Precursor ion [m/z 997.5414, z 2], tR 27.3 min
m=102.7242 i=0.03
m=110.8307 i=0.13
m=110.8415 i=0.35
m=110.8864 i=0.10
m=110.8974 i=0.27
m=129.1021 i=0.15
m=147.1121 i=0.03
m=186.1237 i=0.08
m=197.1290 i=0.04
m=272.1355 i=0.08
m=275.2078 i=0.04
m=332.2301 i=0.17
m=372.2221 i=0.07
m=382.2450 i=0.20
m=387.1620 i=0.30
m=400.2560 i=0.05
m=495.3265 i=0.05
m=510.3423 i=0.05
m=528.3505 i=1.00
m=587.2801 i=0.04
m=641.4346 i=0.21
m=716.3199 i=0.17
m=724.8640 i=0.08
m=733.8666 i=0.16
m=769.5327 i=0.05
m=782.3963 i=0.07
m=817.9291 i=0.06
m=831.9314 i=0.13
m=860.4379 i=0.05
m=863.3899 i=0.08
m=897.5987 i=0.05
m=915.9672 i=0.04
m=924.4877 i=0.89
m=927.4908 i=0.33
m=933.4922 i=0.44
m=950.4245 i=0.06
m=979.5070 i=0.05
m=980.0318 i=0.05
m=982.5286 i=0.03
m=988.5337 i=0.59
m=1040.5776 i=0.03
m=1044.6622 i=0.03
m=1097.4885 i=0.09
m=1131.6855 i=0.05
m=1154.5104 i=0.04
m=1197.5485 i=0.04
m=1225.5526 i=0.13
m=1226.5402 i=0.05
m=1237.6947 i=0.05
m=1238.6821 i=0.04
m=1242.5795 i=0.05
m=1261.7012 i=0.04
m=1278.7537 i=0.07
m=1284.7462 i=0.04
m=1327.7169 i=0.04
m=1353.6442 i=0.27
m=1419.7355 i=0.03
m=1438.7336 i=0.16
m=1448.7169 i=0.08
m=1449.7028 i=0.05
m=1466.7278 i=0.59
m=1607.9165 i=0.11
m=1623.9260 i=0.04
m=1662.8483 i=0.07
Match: RDDSLEFSFGAKLPVGKK [near certain]
Modifications: none; Chemical formula: C90H144N24O27; Calculated mass: 1993.0633 Da; Protein match: Beta-hexosaminidase Amuc_2136 (Amuc_2136, B2UPR7); Measured neutral mass: 1993.068 Da
Identified fragments: 129.1021 (y1-H2O) | 147.1121 (y1) | 186.1237 (int(GK)) | 197.1290 (int(PV)) | 272.1355 (b2) | 275.2078 (y2) | 332.2301 (y3) | 382.2450 (int(PVGK)) | 387.1620 (b3) | 528.3505 (y5) | 587.2801 (b5) | 641.4346 (y6) | 716.3199 (b6) | 724.8640 (b13-H2O++) | 733.8666 (b13++) | 769.5327 (y7) | 782.3963 (b14++) | 831.9314 (b15++) | 860.4379 (b16++) | 863.3899 (b7) | 915.9672 (b17-NH3++) | 924.4877 (b17++) | 950.4245 (b8) | 988.5337 (precursor-H2O++) | 1044.6622 (y10) | 1097.4885 (b9) | 1131.6855 (y11) | 1154.5104 (b10) | 1197.5485 (a11) | 1225.5526 (b11) | 1278.7537 (y12) | 1353.6442 (b12) | 1438.7336 (a13) | 1448.7169 (b13-H2O) | 1449.7028 (b13-NH3) | 1466.7278 (b13) | 1607.9165 (y15) | 1662.8483 (b15)

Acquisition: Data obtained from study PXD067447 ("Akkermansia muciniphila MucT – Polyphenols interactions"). The sample is from Akkermansia muciniphila ATCC BAA-835. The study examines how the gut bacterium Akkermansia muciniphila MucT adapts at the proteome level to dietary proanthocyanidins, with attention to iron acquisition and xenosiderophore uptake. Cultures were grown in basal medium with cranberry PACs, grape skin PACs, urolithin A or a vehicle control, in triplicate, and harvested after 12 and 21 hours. The proteins were cleaved with trypsin. MS instrument: Orbitrap Exploris 480 | fragmentation: HCD.